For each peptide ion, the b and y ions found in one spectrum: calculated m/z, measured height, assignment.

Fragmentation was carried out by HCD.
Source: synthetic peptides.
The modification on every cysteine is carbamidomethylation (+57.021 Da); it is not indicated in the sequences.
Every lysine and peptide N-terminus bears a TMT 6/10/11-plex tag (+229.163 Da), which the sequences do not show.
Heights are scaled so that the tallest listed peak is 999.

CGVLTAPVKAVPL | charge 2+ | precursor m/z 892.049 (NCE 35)
229.155,100 "y2";
390.201,100 "b1";
447.222,90 "b2";
546.291,210 "b3";
659.375,180 "b4";
692.923,480 "b9++";
728.442,999 "b10++";
756.518,40 "y5";
760.422,160 "b5";
777.976,869 "b11++";
831.460,210 "b6";
928.512,10 "b7";
952.639,100 "y7";
1023.676,40 "y8";
1027.581,40 "b8";
1124.724,30 "y9";
1237.808,30 "y10";
1393.898,20 "y12";
1455.876,20 "b10";
1554.944,20 "b11"

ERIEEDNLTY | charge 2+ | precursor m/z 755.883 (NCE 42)
182.081,170 "y1";
283.129,90 "y2";
359.213,50 "b1";
443.745,110 "b5++";
501.259,999 "b6++";
515.314,60 "b2";
558.280,340 "b7++";
614.822,30 "b8++";
628.398,20 "b3";
886.483,80 "b5";
1001.510,450 "b6";
1115.553,370 "b7";
1228.637,20 "b8"

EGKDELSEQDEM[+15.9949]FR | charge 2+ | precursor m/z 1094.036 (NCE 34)
175.119,363 "y1";
322.187,182 "y2";
359.213,272 "b1";
469.223,182 "y3";
598.265,454 "y4";
773.492,182 "b3";
795.407,363 "b10++";
841.351,91 "y6";
859.928,272 "b11++";
888.519,999 "b4";
914.933,182 "y13++";
1017.562,182 "b5";
1130.646,182 "b6";
1299.552,91 "y10";
1346.720,91 "b8";
1589.806,272 "b10"

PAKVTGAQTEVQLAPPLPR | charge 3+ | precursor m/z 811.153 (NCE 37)
175.119,619 "y1";
241.658,50 "y4++";
272.172,440 "y2";
378.263,270 "b3++";
385.256,50 "y3";
398.260,240 "b2";
427.797,210 "b4++";
478.321,330 "b5++";
482.309,350 "y4";
506.831,370 "b6++";
542.350,370 "b7++";
579.361,999 "y5";
606.379,889 "b8++";
650.398,500 "y6";
656.903,559 "b9++";
721.424,799 "b10++";
755.518,240 "b3";
763.482,300 "y7";
770.959,310 "b11++";
789.436,70 "y15++";
834.988,210 "b12++";
854.586,90 "b4";
891.541,330 "y8";
990.609,280 "y9";
1012.656,100 "b6";
1083.693,120 "b7";
1119.652,150 "y10";
1211.751,80 "b8";
1220.700,80 "y11";
1348.758,70 "y12";
1419.795,80 "y13";
1476.817,110 "y14";
1577.865,140 "y15"

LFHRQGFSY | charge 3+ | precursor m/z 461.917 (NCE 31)
182.081,929 "y1";
269.113,340 "y2";
314.194,80 "b3++";
343.254,170 "b1";
392.245,220 "b4++";
456.274,100 "b5++";
484.785,819 "b6++";
490.323,290 "b2";
558.319,999 "b7++";
601.835,599 "b8++";
627.382,50 "b3";
757.363,140 "y6"

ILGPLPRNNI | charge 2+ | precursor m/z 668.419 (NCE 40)
132.102,40 "y1";
343.254,999 "b1";
456.338,430 "b2";
488.829,130 "b7++";
513.360,430 "b3";
545.850,80 "b8++";
602.872,60 "b9++";
610.413,40 "b4";
613.342,180 "y5";
723.497,629 "b5";
823.478,210 "y7";
880.500,639 "y8";
993.584,619 "y9"